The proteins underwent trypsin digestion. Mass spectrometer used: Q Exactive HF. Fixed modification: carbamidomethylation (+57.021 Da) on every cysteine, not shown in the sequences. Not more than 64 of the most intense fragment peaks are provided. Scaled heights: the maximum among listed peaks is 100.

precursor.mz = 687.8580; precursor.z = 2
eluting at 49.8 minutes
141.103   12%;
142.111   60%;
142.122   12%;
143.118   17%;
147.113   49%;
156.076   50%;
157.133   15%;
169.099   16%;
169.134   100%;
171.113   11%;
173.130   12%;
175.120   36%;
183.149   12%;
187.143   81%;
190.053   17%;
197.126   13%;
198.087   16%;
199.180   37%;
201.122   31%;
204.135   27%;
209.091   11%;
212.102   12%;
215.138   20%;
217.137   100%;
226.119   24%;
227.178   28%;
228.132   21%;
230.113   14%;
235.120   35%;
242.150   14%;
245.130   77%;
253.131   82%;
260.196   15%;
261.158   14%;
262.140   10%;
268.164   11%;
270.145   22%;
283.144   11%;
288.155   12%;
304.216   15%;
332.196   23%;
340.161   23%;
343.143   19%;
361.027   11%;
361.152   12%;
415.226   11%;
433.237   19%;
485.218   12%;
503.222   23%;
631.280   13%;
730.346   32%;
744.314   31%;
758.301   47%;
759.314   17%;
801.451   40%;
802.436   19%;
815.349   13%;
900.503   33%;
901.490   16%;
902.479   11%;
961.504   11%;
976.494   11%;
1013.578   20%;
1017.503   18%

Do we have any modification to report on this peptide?
No reportable modification.

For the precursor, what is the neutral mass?
Applying (m/z − 1.00728) × 2 yields 1373.701 Da.

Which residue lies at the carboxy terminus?
Histidine [H].

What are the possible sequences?
LMISSIVQYSPH [almost certain]

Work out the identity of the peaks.
156.08 → y1
253.13 → y2
340.16 → y3
503.22 → y4
631.28 → y5
730.35 → y6
1017.50 → y9
245.13 → b2
235.12 → y2-18
217.14 → a2
270.15 → internal ISS-18
288.16 → internal ISS